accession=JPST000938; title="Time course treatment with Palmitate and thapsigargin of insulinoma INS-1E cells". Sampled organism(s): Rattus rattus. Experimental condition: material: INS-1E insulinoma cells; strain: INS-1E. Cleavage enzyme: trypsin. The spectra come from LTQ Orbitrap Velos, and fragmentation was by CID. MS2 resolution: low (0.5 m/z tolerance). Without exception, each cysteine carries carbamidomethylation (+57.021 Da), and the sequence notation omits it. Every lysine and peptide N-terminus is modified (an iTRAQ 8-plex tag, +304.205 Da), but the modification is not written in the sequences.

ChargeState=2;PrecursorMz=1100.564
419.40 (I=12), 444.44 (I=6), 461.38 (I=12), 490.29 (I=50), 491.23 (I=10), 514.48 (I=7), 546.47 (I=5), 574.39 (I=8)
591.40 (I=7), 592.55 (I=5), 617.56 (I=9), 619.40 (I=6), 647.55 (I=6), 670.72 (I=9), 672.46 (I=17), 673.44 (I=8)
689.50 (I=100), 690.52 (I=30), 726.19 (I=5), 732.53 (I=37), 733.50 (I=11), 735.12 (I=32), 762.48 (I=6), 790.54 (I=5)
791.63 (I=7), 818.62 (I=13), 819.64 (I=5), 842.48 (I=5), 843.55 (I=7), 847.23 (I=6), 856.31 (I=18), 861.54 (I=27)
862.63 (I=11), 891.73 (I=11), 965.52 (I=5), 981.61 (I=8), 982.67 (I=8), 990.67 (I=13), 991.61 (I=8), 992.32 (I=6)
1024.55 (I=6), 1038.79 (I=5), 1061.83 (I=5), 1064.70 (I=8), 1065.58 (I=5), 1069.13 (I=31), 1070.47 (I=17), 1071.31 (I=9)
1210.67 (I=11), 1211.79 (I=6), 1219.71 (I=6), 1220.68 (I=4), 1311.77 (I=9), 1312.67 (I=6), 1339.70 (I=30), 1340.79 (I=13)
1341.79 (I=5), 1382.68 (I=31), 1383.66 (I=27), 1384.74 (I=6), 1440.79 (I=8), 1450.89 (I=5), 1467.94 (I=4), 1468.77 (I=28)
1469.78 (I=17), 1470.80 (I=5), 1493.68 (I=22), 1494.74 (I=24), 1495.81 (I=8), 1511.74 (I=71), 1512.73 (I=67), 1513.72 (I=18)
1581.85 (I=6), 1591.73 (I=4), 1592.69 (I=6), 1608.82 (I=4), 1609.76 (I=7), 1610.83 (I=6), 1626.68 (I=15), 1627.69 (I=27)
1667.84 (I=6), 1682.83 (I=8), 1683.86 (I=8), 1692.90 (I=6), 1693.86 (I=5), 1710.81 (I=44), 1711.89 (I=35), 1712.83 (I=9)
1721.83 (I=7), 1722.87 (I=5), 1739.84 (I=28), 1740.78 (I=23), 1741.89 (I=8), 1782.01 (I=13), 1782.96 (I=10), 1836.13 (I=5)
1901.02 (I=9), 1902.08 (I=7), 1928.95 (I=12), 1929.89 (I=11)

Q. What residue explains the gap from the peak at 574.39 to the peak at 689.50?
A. Gap: 115.11 | Match: aspartate (D) | Residue mass: 115.03

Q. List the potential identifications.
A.
1) RLDEYTQEEIEAFPR [0.99]

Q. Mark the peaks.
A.
| m/z | ion |
|---|---|
| 689.50 | b3 |
| 1511.74 | y12 |
| 1512.73 | y12 iso1 |
| 490.29 | y4 |
| 1710.81 | b11 |
| 732.53 | y6 |
| 1711.89 | b11 iso1 |
| 735.12 | b9 2+ |
| 1382.68 | y11 |
| 690.52 | b3 iso1 |
| 1339.70 | b8 |
| 1468.77 | b9 |
| 1739.84 | y14 |
| 1383.66 | y11 iso1 |
| 861.54 | y7 |
| 1494.74 | y12-NH3 |
| 1740.78 | y14 iso1 |
| 1493.68 | y12-H2O |
| 1469.78 | b9 iso1 |
| 672.46 | b3-NH3 |
| 1626.68 | y13 |
| 818.62 | b4 |
| 1340.79 | b8 iso1 |
| 1782.01 | b12 |
| 461.38 | b1 |
| 1928.95 | b13 |
| 419.40 | y3 |
| 733.50 | y6 iso1 |
| 1929.89 | b13 iso1 |
| 1210.67 | b7 |
| 862.63 | y7 iso1 |
| 1782.96 | b12 iso1 |
| 491.23 | y4 iso1 |
| 1901.02 | a13 |
| 673.44 | b3-NH3 iso1 |
| 1440.79 | a9 |
| 981.61 | b5 |
| 1064.70 | b6-H2O |
| 1495.81 | y12-NH3 iso1 |
| 1682.83 | a11 |
| 574.39 | b2 |
| 1721.83 | y14-H2O |
| 843.55 | y7-H2O |
| 1609.76 | y13-NH3 |
| 1692.90 | b11-H2O |
| 1610.83 | y13-NH3 iso1 |
| 1219.71 | y10 |
| 619.40 | y5 |
| 1581.85 | b10 |
| 1211.79 | b7 iso1 |
| 790.54 | a4 |
| 819.64 | b4 iso1 |
| 1450.89 | b9-H2O |
| 546.47 | a2 |
| 1608.82 | y13-H2O |
| 1220.68 | y10 iso1 |

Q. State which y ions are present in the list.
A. y3, y4, y5, y6, y7, y10, y11, y12, y13 and y14.